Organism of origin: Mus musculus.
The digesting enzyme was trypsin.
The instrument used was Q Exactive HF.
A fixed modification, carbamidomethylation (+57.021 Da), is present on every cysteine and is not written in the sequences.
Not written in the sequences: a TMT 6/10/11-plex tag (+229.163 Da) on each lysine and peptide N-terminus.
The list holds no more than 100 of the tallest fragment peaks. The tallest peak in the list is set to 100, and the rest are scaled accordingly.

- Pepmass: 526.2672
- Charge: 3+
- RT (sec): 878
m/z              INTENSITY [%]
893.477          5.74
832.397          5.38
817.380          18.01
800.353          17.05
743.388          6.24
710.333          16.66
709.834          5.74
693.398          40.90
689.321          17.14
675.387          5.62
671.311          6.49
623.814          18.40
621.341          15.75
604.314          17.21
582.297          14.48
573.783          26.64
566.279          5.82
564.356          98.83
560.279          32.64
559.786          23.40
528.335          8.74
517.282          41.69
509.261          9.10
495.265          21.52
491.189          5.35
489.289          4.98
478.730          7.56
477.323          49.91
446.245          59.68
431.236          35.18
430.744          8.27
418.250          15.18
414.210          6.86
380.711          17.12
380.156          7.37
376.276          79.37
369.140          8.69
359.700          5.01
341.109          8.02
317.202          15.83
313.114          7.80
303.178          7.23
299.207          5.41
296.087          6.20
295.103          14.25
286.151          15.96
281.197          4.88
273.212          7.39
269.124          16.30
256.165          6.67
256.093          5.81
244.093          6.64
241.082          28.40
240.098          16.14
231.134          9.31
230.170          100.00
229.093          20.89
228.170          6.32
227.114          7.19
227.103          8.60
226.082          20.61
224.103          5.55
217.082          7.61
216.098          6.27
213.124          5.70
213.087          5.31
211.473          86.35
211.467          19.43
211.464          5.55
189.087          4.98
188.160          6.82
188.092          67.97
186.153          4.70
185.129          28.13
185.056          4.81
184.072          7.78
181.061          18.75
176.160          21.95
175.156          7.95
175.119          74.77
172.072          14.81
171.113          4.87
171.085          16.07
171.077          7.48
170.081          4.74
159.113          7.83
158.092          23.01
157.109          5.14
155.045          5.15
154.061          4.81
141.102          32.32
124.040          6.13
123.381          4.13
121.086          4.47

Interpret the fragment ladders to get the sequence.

With m/z 526.2672 and charge 3+, the precursor has a neutral mass of 1575.780 Da.

The y ladder begins at 19.018 (water plus a proton) and is read from the C-terminus:
y1 175.119: +156.101 = R
y2 303.178: +128.059 = Q
y3 431.236: +128.058 = Q
y4 560.279: +129.043 = E
y5 689.321: +129.042 = E
y6 817.380: +128.059 = Q
Delta mass, final y ion to intact peptide (MH+): 759.41 = unidentified residues

b series | from N-terminus | start H+ (1.007):
b1 317.202: +316.195 = S with the terminal +229.16
b2 446.245: +129.043 = E
b3 517.282: +71.037 = A
b4 604.314: +87.032 = S

From b 604.314, y 817.380 and the neutral mass: 156.10 = R

So the match is SEASRQEEQQR, and its mass works out to 1575.780 Da.

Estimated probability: 0.99
Matched peaks: y(1) +R = 175.119; y(2) +Q = 303.178; y(3) +Q = 431.236; y(4) +E = 560.279; y(5) +E = 689.321; y(6) +Q = 817.380; y(9)++ +ASR = 566.279; b(1) +S = 317.202; b(2) +E = 446.245; b(3) +A = 517.282; b(4) +S = 604.314; b(5)++ +R = 380.711; b(7)++ +QE = 509.261; b(8)++ +E = 573.783; y(1)-H2O = 157.109; y(1)-NH3 = 158.092; y(2)-NH3 = 286.151; y(3)-NH3 = 414.210; y(5)-H2O = 671.311; y(6)-NH3 = 800.353; y(7)-NH3++ = 478.730; b(5)-NH3 = 743.388; a(2) = 418.250; a(3) = 489.289; cleaved tag = 230.170